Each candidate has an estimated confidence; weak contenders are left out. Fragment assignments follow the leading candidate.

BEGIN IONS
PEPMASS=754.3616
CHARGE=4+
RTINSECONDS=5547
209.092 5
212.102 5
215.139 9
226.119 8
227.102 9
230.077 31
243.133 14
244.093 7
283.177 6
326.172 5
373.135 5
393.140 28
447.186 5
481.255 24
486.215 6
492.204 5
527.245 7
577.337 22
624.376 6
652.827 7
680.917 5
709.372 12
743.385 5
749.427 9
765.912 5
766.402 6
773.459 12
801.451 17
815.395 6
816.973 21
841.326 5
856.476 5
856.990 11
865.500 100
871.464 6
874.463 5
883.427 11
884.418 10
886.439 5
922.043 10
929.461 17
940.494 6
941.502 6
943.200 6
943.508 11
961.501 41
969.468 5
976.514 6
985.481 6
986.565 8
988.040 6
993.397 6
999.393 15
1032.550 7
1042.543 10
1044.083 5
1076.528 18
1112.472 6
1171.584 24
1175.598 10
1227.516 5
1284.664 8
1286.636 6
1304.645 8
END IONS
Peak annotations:
y6	749.427
y8 +PD	961.501
y8 2+	481.255
y9 +D	1076.528
y10 +V	1175.598
y11 +E	1304.645
y11 2+	652.827
y12 2+ +I	709.372
y13 2+ +I	765.912
b2 +DN	230.077
b3 +Y	393.140
b4 +V	492.204
b7 +PE[+23.9581]V	841.326
b9 +SA	999.393
b10 +L	1112.472
b11 +D	1227.516
y8-H2O	943.508
y11-H2O	1286.636
int DQE	373.135
Proposed peptides:
1) DNYVPEVSALDQEIIEVDPDTKEMLK and an aluminium ion in place of three protons (+23.958 Da), position not fixed by the fragments, 90%
Species: Mus musculus | Precursor neutral mass: 3013.417 Da

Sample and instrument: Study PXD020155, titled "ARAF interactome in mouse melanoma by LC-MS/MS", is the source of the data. Sample source (organism): Mus musculus. Sample details: strain: NRAS-mutated mouse melanoma cells; material: cultured melanoma cells; medium: HAM F-12 with 10% fetal bovine serum; extract: anti-ARAF immunoprecipitation, on-bead tryptic digest. Digest: trypsin. Acquisition: HCD on Q Exactive HF-X.